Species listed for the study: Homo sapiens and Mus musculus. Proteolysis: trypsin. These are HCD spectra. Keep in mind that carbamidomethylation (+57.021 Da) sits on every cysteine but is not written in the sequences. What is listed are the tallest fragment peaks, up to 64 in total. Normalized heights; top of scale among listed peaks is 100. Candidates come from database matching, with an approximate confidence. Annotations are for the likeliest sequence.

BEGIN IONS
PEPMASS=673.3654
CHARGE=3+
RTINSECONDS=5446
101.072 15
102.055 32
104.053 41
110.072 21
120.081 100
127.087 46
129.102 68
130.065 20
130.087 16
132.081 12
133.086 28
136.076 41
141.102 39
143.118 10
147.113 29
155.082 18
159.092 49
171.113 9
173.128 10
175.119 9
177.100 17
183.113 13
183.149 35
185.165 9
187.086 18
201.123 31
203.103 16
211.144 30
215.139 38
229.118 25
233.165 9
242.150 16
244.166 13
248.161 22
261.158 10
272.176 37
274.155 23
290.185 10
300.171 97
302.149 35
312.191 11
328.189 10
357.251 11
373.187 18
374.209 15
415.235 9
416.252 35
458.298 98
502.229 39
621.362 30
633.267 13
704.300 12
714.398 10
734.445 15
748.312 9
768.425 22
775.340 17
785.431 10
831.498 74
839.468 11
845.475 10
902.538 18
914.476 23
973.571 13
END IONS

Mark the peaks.
* 102.055 = imm(E)
* 104.053 = imm(M)
* 120.081 = imm(F)
* 127.087 = int. PG-28
* 129.102 = y1-18
* 130.087 = y1-17
* 136.076 = imm(Y)
* 147.113 = y1
* 155.082 = int. PG
* 159.092 = imm(W)
* 183.149 = int. IP-28
* 211.144 = int. IP
* 215.139 = int. LT
* 248.161 = y2
* 272.176 = a2
* 300.171 = b2
* 302.149 = int. PGF
* 312.191 = int. PLT
* 373.187 = int. PGFA
* 374.209 = int. PLY
* 415.235 = int. IPGF
* 416.252 = y7(2+)
* 458.298 = y4
* 502.229 = int. PGFAE
* 621.362 = y5
* 633.267 = int. PGFAEM
* 714.398 = b6
* 734.445 = y6
* 785.431 = b7
* 831.498 = y7
* 902.538 = y8
* 914.476 = b8
* 973.571 = y9

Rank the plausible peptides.
1. LWIPGFAEMAAPLYPLTK, very strong, 99%